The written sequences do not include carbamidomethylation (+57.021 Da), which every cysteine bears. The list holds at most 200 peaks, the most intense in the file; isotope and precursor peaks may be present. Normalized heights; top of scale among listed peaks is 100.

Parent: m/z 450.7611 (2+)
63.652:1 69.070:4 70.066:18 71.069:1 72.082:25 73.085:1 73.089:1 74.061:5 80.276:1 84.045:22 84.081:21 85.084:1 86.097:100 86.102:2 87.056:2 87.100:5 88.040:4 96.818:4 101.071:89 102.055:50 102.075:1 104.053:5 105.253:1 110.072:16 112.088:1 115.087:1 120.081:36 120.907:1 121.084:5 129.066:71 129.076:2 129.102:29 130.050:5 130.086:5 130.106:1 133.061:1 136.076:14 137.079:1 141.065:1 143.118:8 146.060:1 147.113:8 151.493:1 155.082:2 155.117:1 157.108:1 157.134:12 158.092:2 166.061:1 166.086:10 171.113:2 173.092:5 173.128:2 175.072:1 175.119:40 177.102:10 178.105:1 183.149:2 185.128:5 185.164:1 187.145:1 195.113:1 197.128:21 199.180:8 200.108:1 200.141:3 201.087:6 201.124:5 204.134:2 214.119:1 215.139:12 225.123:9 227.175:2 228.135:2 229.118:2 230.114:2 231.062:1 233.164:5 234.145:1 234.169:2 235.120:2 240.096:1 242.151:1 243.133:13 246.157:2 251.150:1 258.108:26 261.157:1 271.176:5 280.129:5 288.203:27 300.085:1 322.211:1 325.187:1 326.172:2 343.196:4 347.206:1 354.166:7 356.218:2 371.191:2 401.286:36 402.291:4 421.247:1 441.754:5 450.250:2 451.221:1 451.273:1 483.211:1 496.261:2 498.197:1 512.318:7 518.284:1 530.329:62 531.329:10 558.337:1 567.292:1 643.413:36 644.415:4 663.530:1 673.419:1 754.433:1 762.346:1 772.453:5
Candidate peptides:
- GAELELLR (secure)
Modified residues: none | Intensity explained: 64% | Bond coverage: 6 of 7 | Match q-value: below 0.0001 | Precursor neutral mass: 899.508 Da
Peak labels:
imm E-H2O	84.045
imm L/I	86.097
imm L/I M+1	87.100
a2	101.071
imm E	102.055
a2 M+1	102.075
imm R-NH3	112.088
b2	129.066
y1-H2O	157.108
y1-NH3	158.092
internal-AE-CO	173.092
y1	175.119
internal-LL-CO	199.180
internal-AE	201.087
internal-EL-CO	215.139
internal-EL-H2O	225.123
internal-LL	227.175
a3	230.114
b3-H2O	240.096
internal-EL	243.133
b3	258.108
y2-NH3	271.176
y2	288.203
y5^2+	322.211
a4	343.196
internal-LEL	356.218
b4	371.191
y3	401.286
y3 M+1	402.291
parent-H2O^2+	441.754
y4-H2O	512.318
y4	530.329
y4 M+1	531.329
y5	643.413
y5 M+1	644.415
y6	772.453

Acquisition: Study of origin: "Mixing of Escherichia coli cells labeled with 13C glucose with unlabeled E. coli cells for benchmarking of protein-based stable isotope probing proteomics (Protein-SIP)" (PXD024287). The sample originates from Escherichia coli. Benchmark for protein-based stable isotope probing (Protein-SIP) algorithms. Escherichia coli was grown to near-complete labeling on M9 glucose in which 1% or 10% of the glucose was single-carbon (13C2) or fully labeled (13C1-6) 13C glucose, in triplicate cultures. Labeled cells were then mixed with unlabeled cells at fixed ratios (50% to 99% unlabeled) to test quantification of partial labeling. Sample conditions: strain: K-12; material: cell pellet; medium: M9 minimal medium with glucose. Digest: trypsin. Which instrument and fragmentation? Q Exactive Plus and HCD.